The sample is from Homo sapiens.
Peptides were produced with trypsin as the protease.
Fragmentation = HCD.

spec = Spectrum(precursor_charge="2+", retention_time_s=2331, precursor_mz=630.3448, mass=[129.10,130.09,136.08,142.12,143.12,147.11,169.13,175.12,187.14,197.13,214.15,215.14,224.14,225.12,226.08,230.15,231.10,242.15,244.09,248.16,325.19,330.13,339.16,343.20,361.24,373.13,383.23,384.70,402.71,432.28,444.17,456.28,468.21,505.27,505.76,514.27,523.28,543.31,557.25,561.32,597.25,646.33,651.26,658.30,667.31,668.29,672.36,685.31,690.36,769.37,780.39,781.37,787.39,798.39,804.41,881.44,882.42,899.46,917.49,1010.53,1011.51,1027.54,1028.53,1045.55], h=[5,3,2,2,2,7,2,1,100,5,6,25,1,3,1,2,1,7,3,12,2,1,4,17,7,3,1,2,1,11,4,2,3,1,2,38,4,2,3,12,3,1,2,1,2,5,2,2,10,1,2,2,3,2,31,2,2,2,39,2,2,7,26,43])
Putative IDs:
* TIQLNEEALTK	99%
Elemental formula: C54H94N14O20
Matched intensity: 88%
Explained peaks: {"y1-18": 129.10, "y1-17": 130.09, "y1": 147.11, "a2": 187.14, "b2-18": 197.13, "IQ-28 internal": 214.15, "b2": 215.14, "NE-18 internal": 226.08, "y2-18": 230.15, "IQ internal": 242.15, "NE internal": 244.09, "y2": 248.16, "b3-18": 325.19, "EEA internal": 330.13, "b3": 343.20, "y3": 361.24, "NEE internal": 373.13, "y7^2": 402.71, "y4": 432.28, "NEEA internal": 444.17, "b4": 456.28, "y9-18^2": 514.27, "y9^2": 523.28, "y5-18": 543.31, "y5": 561.32, "y6-18": 672.36, "y6": 690.36, "y7-17": 787.39, "y7": 804.41, "b8-18": 881.44, "b8-17": 882.42, "y8": 917.49, "y9-18": 1027.54, "y9-17": 1028.53, "y9": 1045.55}